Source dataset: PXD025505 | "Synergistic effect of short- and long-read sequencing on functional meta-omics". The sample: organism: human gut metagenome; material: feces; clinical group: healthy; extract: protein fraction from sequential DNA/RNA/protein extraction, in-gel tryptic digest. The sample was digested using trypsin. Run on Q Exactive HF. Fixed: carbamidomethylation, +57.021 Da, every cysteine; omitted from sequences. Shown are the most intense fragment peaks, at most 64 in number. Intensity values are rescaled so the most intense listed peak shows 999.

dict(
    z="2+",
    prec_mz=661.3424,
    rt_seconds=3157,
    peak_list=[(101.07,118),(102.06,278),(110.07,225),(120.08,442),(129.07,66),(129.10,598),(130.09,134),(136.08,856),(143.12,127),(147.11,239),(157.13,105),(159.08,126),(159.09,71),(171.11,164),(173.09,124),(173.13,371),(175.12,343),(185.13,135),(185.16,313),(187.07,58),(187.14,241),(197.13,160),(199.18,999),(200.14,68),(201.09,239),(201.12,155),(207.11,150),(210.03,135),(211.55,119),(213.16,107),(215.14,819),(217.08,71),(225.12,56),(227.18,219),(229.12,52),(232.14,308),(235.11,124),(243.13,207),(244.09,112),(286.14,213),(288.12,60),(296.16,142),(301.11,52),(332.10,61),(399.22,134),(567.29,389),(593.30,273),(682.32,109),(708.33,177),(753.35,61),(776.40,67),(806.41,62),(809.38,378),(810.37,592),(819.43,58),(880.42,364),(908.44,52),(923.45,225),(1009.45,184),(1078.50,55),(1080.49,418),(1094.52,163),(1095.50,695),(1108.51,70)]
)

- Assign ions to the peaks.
  y1 +R (175.12) | y5 (567.29) | y6 +D (682.32) | y7 +A (753.35) | y8 +G (810.37) | y9 +L (923.45) | y11 +GD (1095.50) | b2 +LI (227.18) | b4 +GD (399.22) | a2 (199.18) | int GAD (244.09) | int IGD (286.14) | int GADG (301.11) | Y immonium (136.08)

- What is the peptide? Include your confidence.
    LIGDLGADGATYR [very strong, 99%]

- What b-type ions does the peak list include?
  b2 and b4.

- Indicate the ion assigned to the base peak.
  That's a2 at m/z 199.18, in other words the first 2 residues (LI), charge 1+, minus CO.

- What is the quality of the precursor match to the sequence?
  Taking 661.3410 as the calculated m/z, the error equals +2.2 ppm.

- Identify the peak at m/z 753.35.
  Ion: y7. m/z: 753.35. Corresponds to the last 7 residues (ADGATYR), charge 1+.